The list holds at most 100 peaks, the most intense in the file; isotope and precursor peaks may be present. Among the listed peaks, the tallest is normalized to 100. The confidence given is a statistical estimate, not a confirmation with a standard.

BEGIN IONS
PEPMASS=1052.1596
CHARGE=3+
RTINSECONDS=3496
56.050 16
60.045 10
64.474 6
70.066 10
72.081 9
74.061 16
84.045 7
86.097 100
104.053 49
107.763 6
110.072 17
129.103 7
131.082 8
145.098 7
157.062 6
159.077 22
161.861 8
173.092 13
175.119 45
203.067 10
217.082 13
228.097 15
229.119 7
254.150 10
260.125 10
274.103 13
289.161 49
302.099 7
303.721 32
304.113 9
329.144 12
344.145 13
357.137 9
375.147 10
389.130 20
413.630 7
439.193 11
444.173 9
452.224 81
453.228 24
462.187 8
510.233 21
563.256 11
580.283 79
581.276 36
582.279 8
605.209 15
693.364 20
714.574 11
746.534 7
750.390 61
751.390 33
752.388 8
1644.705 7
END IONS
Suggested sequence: TAEHAASSTAMSSATDSADDLIGTLGLQYNR
Assignment confidence: probable
Precursor mass error: +1.6 ppm; Intensity explained: 79%; Bonds covered: 10 of 30; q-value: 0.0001; From protein: ATP synthase gamma chain (atpG, A0ABM9MW43); Organism: Fructobacillus tropaeoli; Order taken from the database: T1-A2, E3-H4, S7-L25
Identified fragments: imm S = 60.05 | a1 = 74.06 | imm E-H2O = 84.05 | imm L/I = 86.10 | imm M = 104.05 | imm H = 110.07 | internal-AS-CO = 131.08 | a2 = 145.10 | internal-AS = 159.08 | b2 = 173.09 | y1 = 175.12 | internal-DS = 203.07 | internal-TD = 217.08 | internal-DL = 229.12 | internal-STA = 260.13 | internal-DSA = 274.10 | y2 = 289.16 | internal-ADD = 302.10 | internal-TDS = 304.11 | internal-DDL = 344.15 | internal-DSAD = 389.13 | b4 = 439.19 | y3 = 452.22 | y3 13C = 453.23 | b5 = 510.23 | b6-H2O = 563.26 | y4 = 580.28 | b6 = 581.28 | b6 13C = 582.28 | y5 = 693.36 | y6 = 750.39 | y6 13C = 751.39 | y6 13C2 = 752.39

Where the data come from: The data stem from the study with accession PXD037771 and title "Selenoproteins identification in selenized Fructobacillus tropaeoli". The sample was obtained from Fructobacillus tropaeoli. Experimental condition: strain: CRL 2034; material: cell-free extract; medium: MRSf; time: 24 h growth; extract: size-exclusion chromatography selenium peak fraction, trypsin digest. Digest: trypsin. Acquisition details: instrument Q Exactive HF, fragmentation HCD.